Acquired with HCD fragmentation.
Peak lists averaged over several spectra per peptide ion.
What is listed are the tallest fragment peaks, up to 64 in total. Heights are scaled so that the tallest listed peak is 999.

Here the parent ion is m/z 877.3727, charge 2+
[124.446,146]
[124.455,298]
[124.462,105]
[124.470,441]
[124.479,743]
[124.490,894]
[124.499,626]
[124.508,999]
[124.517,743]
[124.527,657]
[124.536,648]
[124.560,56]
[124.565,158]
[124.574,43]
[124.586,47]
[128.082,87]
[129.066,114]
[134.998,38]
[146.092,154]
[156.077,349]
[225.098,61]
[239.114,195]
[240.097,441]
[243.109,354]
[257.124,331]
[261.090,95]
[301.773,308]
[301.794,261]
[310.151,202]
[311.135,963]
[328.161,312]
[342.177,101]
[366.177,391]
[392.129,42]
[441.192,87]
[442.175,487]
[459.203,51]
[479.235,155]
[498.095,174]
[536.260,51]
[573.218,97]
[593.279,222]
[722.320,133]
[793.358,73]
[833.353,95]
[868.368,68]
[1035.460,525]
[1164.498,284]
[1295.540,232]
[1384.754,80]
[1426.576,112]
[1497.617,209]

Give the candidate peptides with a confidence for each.
QQAMMEGQQEGGHVSH (99%)

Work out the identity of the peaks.
y_1 at 156.077, y_2-H2O at 225.098, b_2-H2O at 239.114, b_2-NH3 at 240.097, y_2 at 243.109, b_2 at 257.124, int. ME at 261.090, b_3-H2O at 310.151, b_3-NH3 at 311.135, b_3 at 328.161, y_3 at 342.177, int. MME at 392.129, b_4-H2O at 441.192, b_4-NH3 at 442.175, b_4 at 459.203, y_4 at 479.235, y_5 at 536.260, b_5-NH3 at 573.218, y_6 at 593.279, y_7 at 722.320, y_8-NH3 at 833.353, parent-H2O²⁺ at 868.368, y_10 at 1035.460, y_11 at 1164.498, y_12 at 1295.540, y_13 at 1426.576, y_14 at 1497.617

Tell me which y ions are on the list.
y1, y2, y3, y4, y5, y6, y7, y10, y11, y12, y13 and y14.

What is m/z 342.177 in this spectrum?
m/z: 342.177 | Ion: y_3 | Description: the last 3 residues (VSH), charge 1+

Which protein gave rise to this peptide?
Protein TraQ (traQ, P18033), residues 79 to 94.

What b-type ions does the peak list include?
b2, b3 and b4.